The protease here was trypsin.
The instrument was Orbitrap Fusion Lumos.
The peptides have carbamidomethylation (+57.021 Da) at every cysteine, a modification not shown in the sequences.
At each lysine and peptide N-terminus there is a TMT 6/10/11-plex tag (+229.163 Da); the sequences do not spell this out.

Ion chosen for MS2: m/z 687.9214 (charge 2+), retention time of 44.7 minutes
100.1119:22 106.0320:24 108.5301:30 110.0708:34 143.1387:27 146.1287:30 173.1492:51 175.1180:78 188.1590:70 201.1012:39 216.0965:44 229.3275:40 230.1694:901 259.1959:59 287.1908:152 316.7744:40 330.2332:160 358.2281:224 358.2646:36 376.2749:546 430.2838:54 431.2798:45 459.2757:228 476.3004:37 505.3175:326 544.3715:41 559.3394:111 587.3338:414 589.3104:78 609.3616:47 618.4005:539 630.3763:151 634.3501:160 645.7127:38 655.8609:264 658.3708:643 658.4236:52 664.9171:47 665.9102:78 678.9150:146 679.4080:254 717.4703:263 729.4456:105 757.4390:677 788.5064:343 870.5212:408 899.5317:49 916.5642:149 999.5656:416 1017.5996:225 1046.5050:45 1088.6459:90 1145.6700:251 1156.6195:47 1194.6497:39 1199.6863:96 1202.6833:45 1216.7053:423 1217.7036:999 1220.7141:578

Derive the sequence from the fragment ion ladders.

The precursor ion at m/z 687.9214 carries charge 2+, so its neutral mass is 1373.828 Da.

y series (read from the C-terminus; start 19.018, water plus a proton):
y1 376.2749: +357.2571 = K(+229.16)
y2 505.3175: +129.0426 = E
y3 618.4005: +113.0830 = L/I
y4 717.4703: +99.0698 = V
y5 788.5064: +71.0361 = A
y6 916.5642: +128.0578 = Q
y8 1088.6459: +172.0817 = possibly A + T
Going from the last y ion to the whole peptide (MH+): 286.19 = G with the terminal +229.16

b-ion series, N-terminus onward, starting at 1.007 (a proton):
b1 287.1908: +286.1835 = G with the terminal +229.16
b2 358.2281: +71.0373 = A
b3 459.2757: +101.0476 = T
b4 587.3338: +128.0581 = Q
b5 658.3708: +71.0370 = A
b6 757.4390: +99.0682 = V
b7 870.5212: +113.0822 = L/I
b8 999.5656: +129.0444 = E
Final b -> MH+ less water: 357.26 = K(+229.16)

The peptide GATQAVLEK is the match, with a theoretical mass of 1373.828 Da. Note that the steps do not separate L from I.

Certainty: secure, 99%
Matched peaks:
y1	376.2749
y2	505.3175
y3	618.4005
y4	717.4703
y5	788.5064
y6	916.5642
y8	1088.6459
b1	287.1908
b2	358.2281
b3	459.2757
b4	587.3338
b5	658.3708
b6	757.4390
b7	870.5212
b8	999.5656
y1-H2O	358.2646
y6-NH3	899.5317
a1	259.1959
a2	330.2332
a3	431.2798
a4	559.3394
a5	630.3763
a6	729.4456
parent-H2O^2	678.9150
parent-NH3^2	679.4080
tag ion	230.1694